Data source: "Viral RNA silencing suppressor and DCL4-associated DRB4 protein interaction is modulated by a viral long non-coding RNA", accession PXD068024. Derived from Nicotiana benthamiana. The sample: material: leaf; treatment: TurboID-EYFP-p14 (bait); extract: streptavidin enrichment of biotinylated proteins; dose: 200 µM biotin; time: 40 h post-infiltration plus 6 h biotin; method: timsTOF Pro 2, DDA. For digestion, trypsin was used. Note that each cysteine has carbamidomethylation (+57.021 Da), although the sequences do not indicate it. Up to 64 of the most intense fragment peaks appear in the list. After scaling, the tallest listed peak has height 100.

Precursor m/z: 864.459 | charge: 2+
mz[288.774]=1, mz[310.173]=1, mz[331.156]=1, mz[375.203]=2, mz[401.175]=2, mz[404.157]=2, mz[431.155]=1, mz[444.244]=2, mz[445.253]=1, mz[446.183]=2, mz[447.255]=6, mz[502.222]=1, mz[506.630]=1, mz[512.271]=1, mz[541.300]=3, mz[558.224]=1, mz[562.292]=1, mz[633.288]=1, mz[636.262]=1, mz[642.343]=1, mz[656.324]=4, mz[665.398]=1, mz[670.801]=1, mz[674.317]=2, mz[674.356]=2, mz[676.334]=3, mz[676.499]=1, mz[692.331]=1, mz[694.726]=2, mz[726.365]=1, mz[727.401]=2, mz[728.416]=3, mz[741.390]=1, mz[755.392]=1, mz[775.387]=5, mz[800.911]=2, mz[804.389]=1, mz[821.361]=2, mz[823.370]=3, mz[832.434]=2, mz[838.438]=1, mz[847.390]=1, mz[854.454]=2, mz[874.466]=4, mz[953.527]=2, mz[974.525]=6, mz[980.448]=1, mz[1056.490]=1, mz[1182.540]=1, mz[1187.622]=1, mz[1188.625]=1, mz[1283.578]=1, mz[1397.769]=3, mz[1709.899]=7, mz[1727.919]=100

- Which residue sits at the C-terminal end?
  K = lysine.

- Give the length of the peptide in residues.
  17 residues long.

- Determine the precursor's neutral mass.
  1726.903 Da, where the mass equals 2 times (m/z − 1.00728).

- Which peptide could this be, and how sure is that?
  KDSPLDVVVVNDSGGVK, 99%

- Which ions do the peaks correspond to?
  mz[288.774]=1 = n/a, mz[310.173]=1 = n/a, mz[331.156]=1 = b3+, mz[375.203]=2 = n/a, mz[401.175]=2 = n/a, mz[404.157]=2 = n/a, mz[431.155]=1 = n/a, mz[444.244]=2 = n/a, mz[445.253]=1 = n/a, mz[446.183]=2 = n/a, mz[447.255]=6 = y5+, mz[502.222]=1 = n/a, mz[506.630]=1 = n/a, mz[512.271]=1 = n/a, mz[541.300]=3 = b5+, mz[558.224]=1 = n/a, mz[562.292]=1 = y6+, mz[633.288]=1 = n/a, mz[636.262]=1 = n/a, mz[642.343]=1 = y13-NH3++, mz[656.324]=4 = b6+, mz[665.398]=1 = n/a, mz[670.801]=1 = n/a, mz[674.317]=2 = n/a, mz[674.356]=2 = n/a, mz[676.334]=3 = y7+, mz[676.499]=1 = n/a, mz[692.331]=1 = n/a, mz[694.726]=2 = n/a, mz[726.365]=1 = n/a, mz[727.401]=2 = a7+, mz[728.416]=3 = n/a, mz[741.390]=1 = n/a, mz[755.392]=1 = b7+, mz[775.387]=5 = y8+, mz[800.911]=2 = n/a, mz[804.389]=1 = n/a, mz[821.361]=2 = n/a, mz[823.370]=3 = n/a, mz[832.434]=2 = n/a, mz[838.438]=1 = n/a, mz[847.390]=1 = n/a, mz[854.454]=2 = b8+, mz[874.466]=4 = y9+, mz[953.527]=2 = b9+, mz[974.525]=6 = n/a, mz[980.448]=1 = n/a, mz[1056.490]=1 = n/a, mz[1182.540]=1 = n/a, mz[1187.622]=1 = y12+, mz[1188.625]=1 = y12+ iso1, mz[1283.578]=1 = n/a, mz[1397.769]=3 = y14+, mz[1709.899]=7 = n/a, mz[1727.919]=100 = precursor+

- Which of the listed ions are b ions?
  b3, b5, b6, b7, b8 and b9.

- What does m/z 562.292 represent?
  The signal at m/z 562.292 corresponds to y6+, namely the last 6 residues (DSGGVK), charge 1+.

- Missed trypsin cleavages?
  The peptide has 1, after K1.